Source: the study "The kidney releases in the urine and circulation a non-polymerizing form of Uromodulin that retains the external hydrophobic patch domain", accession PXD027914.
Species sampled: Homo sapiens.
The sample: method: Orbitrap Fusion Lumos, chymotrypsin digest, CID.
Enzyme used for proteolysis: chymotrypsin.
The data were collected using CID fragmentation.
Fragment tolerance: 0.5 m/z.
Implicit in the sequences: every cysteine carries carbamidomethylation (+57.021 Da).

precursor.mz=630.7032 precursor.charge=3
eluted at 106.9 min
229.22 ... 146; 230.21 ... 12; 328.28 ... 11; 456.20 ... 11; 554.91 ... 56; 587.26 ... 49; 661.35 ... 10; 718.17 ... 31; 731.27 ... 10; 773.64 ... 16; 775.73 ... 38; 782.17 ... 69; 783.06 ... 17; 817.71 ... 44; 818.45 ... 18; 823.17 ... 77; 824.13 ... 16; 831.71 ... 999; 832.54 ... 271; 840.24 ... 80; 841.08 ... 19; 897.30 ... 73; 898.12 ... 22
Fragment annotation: 229.22: y2, 587.26: b15+++, 718.17: y12++, 775.73: y13++, 782.17: b13++, 831.71: b14++, 840.24: y14++, 897.30: y15++
Interpretation: PNEDIVERNIRIIVPL (90%)
Mods: none; Formula: C84H144N24O25; Mass error: +7.6 ppm; Explained intensity: 71%; Bonds covered: 7 of 15; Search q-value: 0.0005; Organism: Homo sapiens; Observed mass: 1889.088 Da; Cleavage: one end was not made by the enzyme